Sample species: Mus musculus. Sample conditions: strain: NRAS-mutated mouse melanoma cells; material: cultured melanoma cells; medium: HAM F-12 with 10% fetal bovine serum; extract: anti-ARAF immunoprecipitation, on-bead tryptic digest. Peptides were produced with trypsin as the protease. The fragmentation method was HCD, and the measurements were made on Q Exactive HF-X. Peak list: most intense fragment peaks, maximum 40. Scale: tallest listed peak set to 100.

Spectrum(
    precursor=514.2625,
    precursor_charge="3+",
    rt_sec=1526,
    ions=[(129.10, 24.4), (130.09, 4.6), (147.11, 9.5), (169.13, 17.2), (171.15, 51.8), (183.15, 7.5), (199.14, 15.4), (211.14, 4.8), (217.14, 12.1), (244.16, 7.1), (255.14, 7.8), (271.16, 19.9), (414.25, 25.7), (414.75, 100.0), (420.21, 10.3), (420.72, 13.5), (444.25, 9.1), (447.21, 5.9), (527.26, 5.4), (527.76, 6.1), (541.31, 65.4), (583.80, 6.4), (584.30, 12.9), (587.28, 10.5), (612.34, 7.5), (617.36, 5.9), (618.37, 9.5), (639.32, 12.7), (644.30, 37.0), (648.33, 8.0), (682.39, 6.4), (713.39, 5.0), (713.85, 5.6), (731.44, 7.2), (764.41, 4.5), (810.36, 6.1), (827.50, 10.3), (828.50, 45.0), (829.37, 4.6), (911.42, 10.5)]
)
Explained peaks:
| m/z | ion |
|---|---|
| 444.25 | y(4) |
| 541.31 | y(5) |
| 271.16 | y(5)++ |
| 612.34 | y(6) |
| 713.39 | y(7) |
| 587.28 | b(5) |
| 644.30 | b(6) |
| 255.14 | y(2)-NH3 |
| 810.36 | b(8)-H2O |
| 911.42 | b(9)-H2O |
Proposed peptide: RVDSEGPSTAPTAPR
Chance of being right: 90%
Modified residues: none | Monoisotopic mass: 1539.7641 Da | Mass error: +1.0 ppm | Share of listed intensity explained: 28% | Cleavages seen: 6 of 14 | Organism: Mus musculus | Precursor neutral mass: 1539.766 Da | Order not shown by the fragments: R1-E5, P7-S8, T12-R15